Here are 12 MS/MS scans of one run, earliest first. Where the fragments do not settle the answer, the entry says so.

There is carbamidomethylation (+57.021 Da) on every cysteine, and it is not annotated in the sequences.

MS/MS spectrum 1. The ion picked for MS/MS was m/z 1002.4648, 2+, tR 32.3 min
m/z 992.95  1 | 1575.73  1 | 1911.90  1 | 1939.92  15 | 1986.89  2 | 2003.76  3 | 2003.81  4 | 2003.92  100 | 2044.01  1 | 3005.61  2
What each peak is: 2003.92 [p]
Match: M[Oxidation]SQLEQM[Oxidation]SHDNGNLVLR
Conf.: toss-up, 60%
Other candidates: none of these - toss-up, 40%
Measured neutral mass: 2002.915 Da

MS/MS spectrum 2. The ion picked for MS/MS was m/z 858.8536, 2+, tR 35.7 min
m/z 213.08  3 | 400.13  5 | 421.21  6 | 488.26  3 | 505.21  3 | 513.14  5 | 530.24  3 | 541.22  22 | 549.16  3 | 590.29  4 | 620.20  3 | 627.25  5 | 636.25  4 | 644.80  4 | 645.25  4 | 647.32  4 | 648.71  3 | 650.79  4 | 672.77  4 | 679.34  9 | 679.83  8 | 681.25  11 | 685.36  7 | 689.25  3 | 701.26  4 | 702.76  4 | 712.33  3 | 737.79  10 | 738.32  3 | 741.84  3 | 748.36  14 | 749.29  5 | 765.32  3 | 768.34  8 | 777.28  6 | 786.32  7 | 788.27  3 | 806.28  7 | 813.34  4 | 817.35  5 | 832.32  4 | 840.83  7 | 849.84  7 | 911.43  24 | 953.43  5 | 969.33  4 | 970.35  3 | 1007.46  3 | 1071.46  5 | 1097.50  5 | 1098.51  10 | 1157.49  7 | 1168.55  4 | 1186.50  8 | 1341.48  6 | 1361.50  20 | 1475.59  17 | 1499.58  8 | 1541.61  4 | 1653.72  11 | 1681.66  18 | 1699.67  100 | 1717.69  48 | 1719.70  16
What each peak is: 549.16 [b5]; 590.29 [y5]; 620.20 [b6]; 647.32 [y6]; 748.36 [y7]; 788.27 [b7-H2O]; 806.28 [b7]; 849.84 [p-H2O++]; 911.43 [y8]; 969.33 [b8]; 1097.50 [y9]; 1168.55 [y10]
Match: EDGSCAWYTGM[Oxidation]AQPK
Conf.: very likely, 90%
Other candidates: none
PTMs: oxidation on M11
Mass error: +0.4 ppm
Bonds covered: 6 of 14
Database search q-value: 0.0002
From protein: Metalloproteinase inhibitor 2 (LOC106606432, A0A1S3S1P2)
Measured neutral mass: 1715.693 Da

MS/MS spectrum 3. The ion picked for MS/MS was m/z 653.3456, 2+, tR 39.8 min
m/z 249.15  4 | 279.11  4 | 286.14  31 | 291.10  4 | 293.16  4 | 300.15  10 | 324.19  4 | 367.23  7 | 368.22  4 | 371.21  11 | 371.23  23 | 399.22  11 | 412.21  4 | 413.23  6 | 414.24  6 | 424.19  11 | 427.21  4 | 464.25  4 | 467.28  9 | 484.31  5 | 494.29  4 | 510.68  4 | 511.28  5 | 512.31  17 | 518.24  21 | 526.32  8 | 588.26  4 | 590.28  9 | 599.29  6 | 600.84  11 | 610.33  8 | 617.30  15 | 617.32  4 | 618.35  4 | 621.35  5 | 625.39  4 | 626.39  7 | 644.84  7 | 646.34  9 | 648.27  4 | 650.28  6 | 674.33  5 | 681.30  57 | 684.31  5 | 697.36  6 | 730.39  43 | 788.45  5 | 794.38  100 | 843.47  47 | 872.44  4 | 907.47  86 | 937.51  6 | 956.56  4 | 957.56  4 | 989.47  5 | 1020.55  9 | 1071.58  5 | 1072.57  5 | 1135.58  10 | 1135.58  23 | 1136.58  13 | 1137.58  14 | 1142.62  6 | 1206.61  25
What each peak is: 286.14 [b3]; 300.15 [internal ADL]; 371.21 [y3]; 371.23 [a4]; 399.22 [b4]; 424.19 [internal LYM[Oxidation]]; 484.31 [a5]; 494.29 [b5-H2O]; 512.31 [b5]; 518.24 [y4]; 617.30 [y5-CH4SO]; 621.35 [p-CH4SO++]; 625.39 [b6]; 644.84 [p-NH3++]; 681.30 [y5]; 730.39 [y6-CH4SO]; 788.45 [b7]; 794.38 [y6]; 843.47 [y7-CH4SO]; 907.47 [y7]; 956.56 [y8-CH4SO]; 1020.55 [y8]; 1071.58 [y9-CH4SO]; 1072.57 [y9-CH4SO iso1]; 1135.58 [y9]; 1136.58 [y9 iso1]; 1137.58 [y9 iso2]; 1142.62 [y10-CH4SO]; 1206.61 [y10]
Match: VADLLLYM[Oxidation]HSK
Conf.: near certain, 99%
Other candidates: none
PTMs: oxidation on M8
Mass error: -2.5 ppm
Bonds covered: 8 of 10
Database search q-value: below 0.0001
Measured neutral mass: 1304.677 Da

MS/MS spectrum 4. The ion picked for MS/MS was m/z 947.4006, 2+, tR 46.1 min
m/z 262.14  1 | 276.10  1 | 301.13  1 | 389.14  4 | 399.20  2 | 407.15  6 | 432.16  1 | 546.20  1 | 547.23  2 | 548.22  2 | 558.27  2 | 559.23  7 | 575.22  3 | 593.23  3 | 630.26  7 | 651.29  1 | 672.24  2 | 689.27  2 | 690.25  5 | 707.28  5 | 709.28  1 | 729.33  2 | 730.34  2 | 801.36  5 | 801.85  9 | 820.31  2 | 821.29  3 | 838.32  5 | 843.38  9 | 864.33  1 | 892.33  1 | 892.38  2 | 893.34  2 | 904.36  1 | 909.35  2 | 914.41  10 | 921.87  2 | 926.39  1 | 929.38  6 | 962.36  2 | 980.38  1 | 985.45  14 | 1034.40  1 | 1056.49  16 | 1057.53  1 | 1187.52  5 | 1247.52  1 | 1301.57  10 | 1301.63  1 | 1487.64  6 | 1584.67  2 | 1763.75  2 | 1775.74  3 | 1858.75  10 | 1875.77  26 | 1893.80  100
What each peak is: 262.14 [y2]; 301.13 [internal NW]; 389.14 [b3-H2O]; 399.20 [y3]; 407.15 [b3]; 432.16 [internal WNM]; 559.23 [y4]; 575.22 [b4-H2O]; 593.23 [b4]; 630.26 [y5]; 651.29 [y12++]; 689.27 [b5-H2O]; 690.25 [b5-NH3]; 707.28 [b5]; 729.33 [y6]; 801.36 [y14++]; 820.31 [b6-H2O]; 821.29 [b6-NH3]; 838.32 [b6]; 843.38 [y7]; 892.33 [b7-NH3]; 909.35 [b7]; 914.41 [y8]; 980.38 [b8]; 985.45 [y9]; 1034.40 [b9-NH3]; 1056.49 [y10]; 1187.52 [y11]; 1247.52 [b11-NH3]; 1301.57 [y12]; 1487.64 [y13]; 1584.67 [y14-NH3]; 1893.80 [p]
Match: EYNWNMAAANVACHDK
Conf.: near certain, 99%
Other candidates: none
PTMs: only the fixed ones
Mass error: -3.6 ppm
Bonds covered: 13 of 15
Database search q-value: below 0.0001
From protein: LOW QUALITY PROTEIN: complement factor I (cfi, A0ABM3EF61)
Measured neutral mass: 1892.787 Da

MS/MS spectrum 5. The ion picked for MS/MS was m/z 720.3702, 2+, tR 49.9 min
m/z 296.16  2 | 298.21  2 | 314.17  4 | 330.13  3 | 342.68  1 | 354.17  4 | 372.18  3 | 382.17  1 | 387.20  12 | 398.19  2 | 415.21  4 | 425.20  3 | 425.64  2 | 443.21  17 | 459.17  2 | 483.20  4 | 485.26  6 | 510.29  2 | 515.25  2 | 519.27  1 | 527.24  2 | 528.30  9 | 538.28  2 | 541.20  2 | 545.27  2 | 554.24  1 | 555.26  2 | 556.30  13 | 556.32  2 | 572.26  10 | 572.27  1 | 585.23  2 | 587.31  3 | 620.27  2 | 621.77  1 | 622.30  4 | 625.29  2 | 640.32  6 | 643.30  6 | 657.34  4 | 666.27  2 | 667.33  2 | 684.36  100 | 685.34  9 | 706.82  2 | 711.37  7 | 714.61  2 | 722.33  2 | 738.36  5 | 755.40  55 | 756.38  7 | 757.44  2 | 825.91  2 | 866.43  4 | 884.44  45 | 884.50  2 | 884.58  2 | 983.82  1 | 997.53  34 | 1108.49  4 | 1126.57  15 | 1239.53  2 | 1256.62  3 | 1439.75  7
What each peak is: 296.16 [b3-H2O]; 314.17 [b3]; 330.13 [internal AEE]; 342.68 [y6++]; 354.17 [internal EEL-H2O]; 372.18 [internal EEL]; 387.20 [y3]; 415.21 [a4]; 425.20 [b4-H2O]; 443.21 [b4]; 528.30 [a5]; 538.28 [b5-H2O]; 556.30 [b5]; 587.31 [y5]; 657.34 [a6]; 667.33 [b6-H2O]; 684.36 [y6]; 685.34 [b6]; 711.37 [p-H2O++]; 738.36 [b7-H2O]; 755.40 [y7]; 756.38 [b7]; 866.43 [y8-H2O]; 884.44 [y8]; 997.53 [y9]; 1126.57 [y10]
Match: LAEELEAPTVPDR
Conf.: near certain, 99%
Other candidates: none
PTMs: none
Mass error: -3.1 ppm
Bonds covered: 7 of 12
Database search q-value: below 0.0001
From protein: Alpha-2-macroglobulin isoform X1 (LOC106612540, A0ABM3FAX4)
Measured neutral mass: 1438.726 Da

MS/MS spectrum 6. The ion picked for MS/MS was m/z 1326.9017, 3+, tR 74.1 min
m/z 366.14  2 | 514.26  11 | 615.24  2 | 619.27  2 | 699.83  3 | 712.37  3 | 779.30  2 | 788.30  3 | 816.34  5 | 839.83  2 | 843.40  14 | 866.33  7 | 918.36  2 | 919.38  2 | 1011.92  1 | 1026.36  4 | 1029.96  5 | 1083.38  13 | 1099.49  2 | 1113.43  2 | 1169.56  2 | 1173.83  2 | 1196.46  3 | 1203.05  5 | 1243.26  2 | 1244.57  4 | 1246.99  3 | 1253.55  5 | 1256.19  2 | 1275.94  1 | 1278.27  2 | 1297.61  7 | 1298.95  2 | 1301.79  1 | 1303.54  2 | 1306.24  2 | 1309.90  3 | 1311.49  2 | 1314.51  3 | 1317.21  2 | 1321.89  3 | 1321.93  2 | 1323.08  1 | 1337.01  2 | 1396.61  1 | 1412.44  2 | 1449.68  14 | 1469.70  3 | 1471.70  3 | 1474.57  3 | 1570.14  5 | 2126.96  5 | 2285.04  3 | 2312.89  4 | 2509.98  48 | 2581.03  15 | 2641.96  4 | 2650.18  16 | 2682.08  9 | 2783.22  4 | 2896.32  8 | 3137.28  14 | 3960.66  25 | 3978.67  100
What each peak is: 514.26 [b5]; 619.27 [y5]; 712.37 [b7]; 779.30 [y6]; 788.30 [y13++]; 843.40 [b8]; 866.33 [y7]; 1011.92 [y18++]; 1026.36 [y8]; 1083.38 [y9]; 1196.46 [y10]; 1246.99 [y23-NH3++]; 1297.61 [b12]; 1311.49 [y11]; 1469.70 [b14]; 1474.57 [y12]; 2126.96 [b21-H2O]; 2285.04 [b23-H2O]; 2509.98 [y23]; 2581.03 [y24]; 2650.18 [b26-H2O]; 2682.08 [y25]; 2783.22 [b27]; 2896.32 [b28]; 3978.67 [p]
Match: APPFTPTMPEEVTAPTSSDTSSATTYDLGCSCDNENK
Conf.: very likely, 90%
Other candidates: none
PTMs: only the fixed ones
Mass error: +1.7 ppm
Bonds covered: 16 of 36
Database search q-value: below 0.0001
Measured neutral mass: 3977.683 Da

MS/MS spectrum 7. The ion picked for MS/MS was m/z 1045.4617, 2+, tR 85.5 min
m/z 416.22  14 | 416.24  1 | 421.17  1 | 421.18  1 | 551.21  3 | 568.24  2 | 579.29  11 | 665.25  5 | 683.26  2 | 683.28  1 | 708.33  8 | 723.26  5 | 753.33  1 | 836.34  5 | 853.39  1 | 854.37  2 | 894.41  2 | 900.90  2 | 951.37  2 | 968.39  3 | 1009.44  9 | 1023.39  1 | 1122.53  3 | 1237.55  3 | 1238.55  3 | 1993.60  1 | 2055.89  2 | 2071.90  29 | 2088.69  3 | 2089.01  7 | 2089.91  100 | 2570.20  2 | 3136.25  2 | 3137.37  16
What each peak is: 416.22 [y4]; 421.17 [b3]; 551.21 [b4-NH3]; 568.24 [b4]; 579.29 [y5]; 665.25 [b5-H2O]; 683.26 [b5]; 708.33 [y6]; 723.26 [b6-NH3]; 753.33 [y13-NH3++]; 836.34 [b7-NH3]; 853.39 [b7]; 894.41 [y7]; 951.37 [b8-NH3]; 968.39 [b8]; 1009.44 [y8]; 1122.53 [y9]; 1237.55 [y10]; 1238.55 [y10 iso1]; 2089.91 [p]
Match: QYEFDGLDIDWEYPGSR
Conf.: near certain, 99%
Other candidates: none
PTMs: none
Mass error: +1.1 ppm
Bonds covered: 10 of 16
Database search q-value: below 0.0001
Measured neutral mass: 2088.909 Da

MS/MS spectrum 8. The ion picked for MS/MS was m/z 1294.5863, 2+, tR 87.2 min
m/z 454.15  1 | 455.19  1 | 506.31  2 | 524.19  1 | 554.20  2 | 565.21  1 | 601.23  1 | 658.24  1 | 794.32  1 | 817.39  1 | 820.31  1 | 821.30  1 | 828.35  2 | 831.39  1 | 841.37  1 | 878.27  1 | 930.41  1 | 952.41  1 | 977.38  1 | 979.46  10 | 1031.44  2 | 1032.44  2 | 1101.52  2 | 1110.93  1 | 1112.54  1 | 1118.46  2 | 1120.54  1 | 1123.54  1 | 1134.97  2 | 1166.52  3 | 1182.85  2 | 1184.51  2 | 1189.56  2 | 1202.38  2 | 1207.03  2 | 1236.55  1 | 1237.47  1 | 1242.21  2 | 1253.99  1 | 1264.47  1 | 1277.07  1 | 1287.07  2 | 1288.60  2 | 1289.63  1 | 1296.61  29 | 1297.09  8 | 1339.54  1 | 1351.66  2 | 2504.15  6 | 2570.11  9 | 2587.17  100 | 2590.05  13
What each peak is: 506.31 [y4]; 820.31 [b8-H2O]; 821.30 [b8-NH3]; 979.46 [y8]; 1120.54 [y21-NH3++]; 1166.52 [b12]; 1351.66 [y11]
Match: DSEGYQGTGASLAVCLPDTCALFR
Conf.: toss-up, 60%
Other candidates: none of these - toss-up, 40%
Measured neutral mass: 2587.158 Da

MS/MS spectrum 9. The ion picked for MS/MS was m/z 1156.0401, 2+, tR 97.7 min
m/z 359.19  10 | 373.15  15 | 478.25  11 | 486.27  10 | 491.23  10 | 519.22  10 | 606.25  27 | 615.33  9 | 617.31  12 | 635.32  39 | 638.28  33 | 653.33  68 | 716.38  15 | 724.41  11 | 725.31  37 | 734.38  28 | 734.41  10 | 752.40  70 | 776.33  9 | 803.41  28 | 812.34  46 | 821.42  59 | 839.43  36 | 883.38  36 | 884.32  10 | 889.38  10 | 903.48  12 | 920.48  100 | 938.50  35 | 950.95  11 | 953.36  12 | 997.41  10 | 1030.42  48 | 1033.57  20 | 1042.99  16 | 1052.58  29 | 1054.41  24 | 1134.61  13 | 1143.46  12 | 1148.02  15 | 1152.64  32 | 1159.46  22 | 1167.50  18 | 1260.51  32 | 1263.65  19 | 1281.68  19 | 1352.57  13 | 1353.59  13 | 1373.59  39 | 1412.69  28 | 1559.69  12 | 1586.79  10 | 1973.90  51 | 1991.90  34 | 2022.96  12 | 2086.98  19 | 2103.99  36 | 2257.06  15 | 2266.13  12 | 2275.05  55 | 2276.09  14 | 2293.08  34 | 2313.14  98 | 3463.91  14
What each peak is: 359.19 [y4-H2O]; 478.25 [y5]; 635.32 [b6-H2O]; 638.28 [y6]; 653.33 [b6]; 725.31 [y7]; 734.38 [b7-H2O]; 752.40 [b7]; 812.34 [y8]; 821.42 [b8-H2O]; 839.43 [b8]; 883.38 [y9]; 920.48 [b9-H2O]; 938.50 [b9]; 1030.42 [y10]; 1033.57 [b10-H2O]; 1134.61 [b11-H2O]; 1152.64 [b11]; 1159.46 [y11]; 1260.51 [y12]; 1263.65 [b12-H2O]; 1281.68 [b12]; 1373.59 [y13]; 1559.69 [y15]; 1973.90 [b19-H2O]; 1991.90 [b19]; 2086.98 [b20-H2O]
Match: FAVSTFVSVLTEM[Oxidation]ASSCTGLST
Conf.: near certain, 99%
Other candidates: none
PTMs: oxidation on M13
Mass error: -4.5 ppm
Bonds covered: 13 of 21
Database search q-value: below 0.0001
From protein: Protein LEG1 homolog (LOC106607754, A0A1S3S853)
Measured neutral mass: 2310.066 Da

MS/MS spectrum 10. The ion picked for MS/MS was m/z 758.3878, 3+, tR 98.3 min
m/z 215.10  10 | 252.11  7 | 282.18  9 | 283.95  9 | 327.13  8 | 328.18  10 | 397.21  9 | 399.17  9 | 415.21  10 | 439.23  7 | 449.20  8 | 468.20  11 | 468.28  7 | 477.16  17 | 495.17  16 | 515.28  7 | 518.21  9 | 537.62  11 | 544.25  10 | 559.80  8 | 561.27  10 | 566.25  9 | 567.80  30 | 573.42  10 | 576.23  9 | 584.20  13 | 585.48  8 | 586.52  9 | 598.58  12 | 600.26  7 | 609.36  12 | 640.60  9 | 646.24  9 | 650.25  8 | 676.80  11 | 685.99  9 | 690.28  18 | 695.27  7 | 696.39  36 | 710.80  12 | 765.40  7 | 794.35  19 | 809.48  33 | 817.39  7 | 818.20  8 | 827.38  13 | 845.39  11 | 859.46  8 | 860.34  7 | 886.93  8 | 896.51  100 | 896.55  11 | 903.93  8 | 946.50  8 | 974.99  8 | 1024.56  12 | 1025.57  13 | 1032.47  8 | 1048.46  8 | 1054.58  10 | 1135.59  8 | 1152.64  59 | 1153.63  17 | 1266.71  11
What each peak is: 215.10 [b2]; 328.18 [b3]; 397.21 [b4-H2O]; 415.21 [b4]; 567.80 [y10-H2O++]; 609.36 [y5]; 696.39 [y6]; 809.48 [y7]; 817.39 [a8]; 827.38 [b8-H2O]; 845.39 [b8]; 896.51 [y8]; 1024.56 [y9]; 1025.57 [y9 iso1]; 1135.59 [y10-NH3]; 1152.64 [y10]
Match: DVISVEDSYIQQSISYLVSK
Conf.: near certain, 99%
Other candidates: none
PTMs: none
Mass error: -2.6 ppm
Bonds covered: 10 of 19
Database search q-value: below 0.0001
Measured neutral mass: 2272.142 Da

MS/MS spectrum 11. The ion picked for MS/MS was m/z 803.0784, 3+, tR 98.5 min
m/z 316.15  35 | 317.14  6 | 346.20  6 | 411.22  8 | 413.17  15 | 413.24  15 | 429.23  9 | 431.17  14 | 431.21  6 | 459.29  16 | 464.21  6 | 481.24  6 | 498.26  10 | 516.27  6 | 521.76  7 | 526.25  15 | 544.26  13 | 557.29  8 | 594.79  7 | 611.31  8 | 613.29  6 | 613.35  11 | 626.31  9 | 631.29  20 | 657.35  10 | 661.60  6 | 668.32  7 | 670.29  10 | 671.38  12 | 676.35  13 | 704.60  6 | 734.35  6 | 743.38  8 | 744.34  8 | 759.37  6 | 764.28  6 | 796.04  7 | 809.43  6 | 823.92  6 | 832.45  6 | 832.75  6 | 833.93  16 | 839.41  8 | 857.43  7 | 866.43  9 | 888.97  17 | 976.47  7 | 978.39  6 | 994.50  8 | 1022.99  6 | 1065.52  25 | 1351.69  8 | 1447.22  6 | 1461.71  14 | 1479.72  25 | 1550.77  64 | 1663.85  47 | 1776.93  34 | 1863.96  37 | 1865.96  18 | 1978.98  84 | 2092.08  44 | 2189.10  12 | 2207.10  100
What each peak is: 631.29 [b6]; 676.35 [y5]; 823.92 [y13-NH3++]; 832.45 [y6]; 857.43 [b15-H2O++]; 888.97 [y14++]; 1550.77 [y12]; 1663.85 [y13]; 1776.93 [y14]; 2189.10 [y18-H2O]; 2207.10 [y18]
Match: VTNCGVLLEHPNLQRDWLSR
Conf.: very likely, 90%
Other candidates: none
PTMs: only the fixed ones
Mass error: -3.9 ppm
Bonds covered: 6 of 19
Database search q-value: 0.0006
From protein: Ras GTPase-activating protein nGAP isoform X1 (rasal2, A0A6P6JQT0)
Measured neutral mass: 2406.213 Da

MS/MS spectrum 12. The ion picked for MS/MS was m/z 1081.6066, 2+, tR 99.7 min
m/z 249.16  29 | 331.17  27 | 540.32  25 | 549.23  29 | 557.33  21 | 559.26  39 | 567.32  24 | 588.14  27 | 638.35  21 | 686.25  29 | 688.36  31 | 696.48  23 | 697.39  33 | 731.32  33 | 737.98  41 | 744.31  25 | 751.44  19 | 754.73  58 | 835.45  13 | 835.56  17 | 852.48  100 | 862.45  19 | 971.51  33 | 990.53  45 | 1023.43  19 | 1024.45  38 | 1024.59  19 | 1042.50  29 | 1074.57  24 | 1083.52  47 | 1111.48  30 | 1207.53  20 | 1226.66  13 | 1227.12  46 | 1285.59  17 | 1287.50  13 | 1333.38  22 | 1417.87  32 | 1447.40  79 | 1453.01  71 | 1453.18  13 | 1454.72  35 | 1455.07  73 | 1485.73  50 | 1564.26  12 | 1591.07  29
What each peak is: 567.32 [b5]; 638.35 [b6]; 688.36 [y6]; 697.39 [y13-H2O++]; 751.44 [b7]; 835.45 [b8-NH3]; 852.48 [b8]; 1024.59 [y19++]
Match: NPEILAITPILLDALTDPSR
Conf.: very likely, 90%
Other candidates: none
PTMs: none
Mass error: -0.4 ppm
Bonds covered: 6 of 19
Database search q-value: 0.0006
Measured neutral mass: 2161.199 Da

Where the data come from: The proteins had been digested by trypsin. Instrument used: timsTOF Pro.